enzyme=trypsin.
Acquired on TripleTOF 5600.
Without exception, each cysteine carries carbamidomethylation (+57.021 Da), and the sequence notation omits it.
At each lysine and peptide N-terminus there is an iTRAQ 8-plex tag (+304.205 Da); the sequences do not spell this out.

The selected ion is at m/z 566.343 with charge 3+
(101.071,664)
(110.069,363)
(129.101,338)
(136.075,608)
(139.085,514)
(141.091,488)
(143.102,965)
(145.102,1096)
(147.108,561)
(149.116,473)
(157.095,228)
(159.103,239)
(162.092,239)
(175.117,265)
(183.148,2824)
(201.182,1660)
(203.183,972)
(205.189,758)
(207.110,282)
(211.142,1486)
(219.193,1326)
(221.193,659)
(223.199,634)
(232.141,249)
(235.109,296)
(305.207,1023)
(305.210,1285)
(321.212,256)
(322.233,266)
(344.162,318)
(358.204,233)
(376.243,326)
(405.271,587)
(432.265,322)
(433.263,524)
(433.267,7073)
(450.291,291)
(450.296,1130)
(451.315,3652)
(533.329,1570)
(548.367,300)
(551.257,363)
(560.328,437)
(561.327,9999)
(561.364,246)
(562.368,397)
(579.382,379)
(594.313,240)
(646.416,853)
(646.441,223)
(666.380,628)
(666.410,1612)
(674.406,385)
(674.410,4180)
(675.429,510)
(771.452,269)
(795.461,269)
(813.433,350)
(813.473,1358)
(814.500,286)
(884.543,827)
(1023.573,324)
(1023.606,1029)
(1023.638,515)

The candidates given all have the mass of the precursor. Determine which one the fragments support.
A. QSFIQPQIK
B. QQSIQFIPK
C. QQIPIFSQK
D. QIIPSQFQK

C, that is, QQIPIFSQK.

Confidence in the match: 0.99
Fragment assignments: 101.071 is Imm-Q, 183.148 is internal-IP-CO, 207.110 is internal-FS-CO, 211.142 is internal-IP, 235.109 is internal-FS, 305.210 is tag ion, 405.271 is a1, 433.267 is b1, 451.315 is y1, 533.329 is a2, 561.327 is b2, 561.364 is y2-H2O, 579.382 is y2, 646.416 is a3, 666.410 is y3, 674.410 is b3, 771.452 is b4, 795.461 is y4-H2O, 813.473 is y4, 884.543 is b5, 1023.606 is y6